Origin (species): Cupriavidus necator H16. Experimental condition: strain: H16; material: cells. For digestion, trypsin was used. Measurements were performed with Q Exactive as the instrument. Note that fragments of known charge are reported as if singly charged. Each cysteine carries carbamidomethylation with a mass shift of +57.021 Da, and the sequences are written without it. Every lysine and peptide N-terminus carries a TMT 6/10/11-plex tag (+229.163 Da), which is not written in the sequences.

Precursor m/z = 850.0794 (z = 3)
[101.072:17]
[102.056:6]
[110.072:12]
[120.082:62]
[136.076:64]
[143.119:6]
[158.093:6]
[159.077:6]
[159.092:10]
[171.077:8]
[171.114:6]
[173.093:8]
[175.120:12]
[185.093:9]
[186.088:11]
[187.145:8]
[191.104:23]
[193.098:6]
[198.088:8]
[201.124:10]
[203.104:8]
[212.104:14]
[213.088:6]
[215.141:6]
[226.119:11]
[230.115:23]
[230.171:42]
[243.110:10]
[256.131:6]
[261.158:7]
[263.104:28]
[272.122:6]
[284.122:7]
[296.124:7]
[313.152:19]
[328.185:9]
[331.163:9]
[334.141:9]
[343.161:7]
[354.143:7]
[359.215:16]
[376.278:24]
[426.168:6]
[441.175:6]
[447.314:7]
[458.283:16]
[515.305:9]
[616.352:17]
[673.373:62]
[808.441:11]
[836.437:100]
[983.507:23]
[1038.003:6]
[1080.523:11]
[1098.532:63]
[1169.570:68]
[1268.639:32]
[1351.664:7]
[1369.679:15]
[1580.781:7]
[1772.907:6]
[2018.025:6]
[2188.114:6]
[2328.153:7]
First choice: EVGTGYFDAVTQTIEGGQSSTTA (confident)
Chemical formula: C106[13C]4H171N26[15N]O42 | Bond coverage: 12 of 22 | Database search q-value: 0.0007 | Species: Cupriavidus necator | Measured neutral mass: 2547.216 Da
Peak annotations: y2 +TA = 191.104, b1 +E = 359.215, b2 +V = 458.283, b3 +G = 515.305, b4 +T = 616.352, b5 +G = 673.373, b6 +Y = 836.437, b7 +F = 983.507, b8 +D = 1098.532, b9 +A = 1169.570, b10 +V = 1268.639, b11 +T = 1369.679, y2-H2O = 173.093, b8-H2O = 1080.523, b13-H2O = 1580.781, a6 = 808.441, int(AV-CO) = 143.119, int(GQ-CO) = 158.093, int(GT) = 159.077, int(AV) = 171.114, int(TT-H2O) = 185.093, int(GQ) = 186.088, int(TI-CO) = 187.145, int(VT) = 201.124, int(TT) = 203.104, int(TQ-H2O) = 212.104, int(TI) = 215.141, int(TQ) = 230.115, int(GGQ) = 243.110, int(FD) = 263.104, int(TQT-H2O) = 313.152, int(TQT) = 331.163, int(FDA) = 334.141, int(YFD) = 426.168, Imm-Q = 101.072, Imm-E = 102.056, Imm-F = 120.082, Imm-Y = 136.076, intact tag = 230.171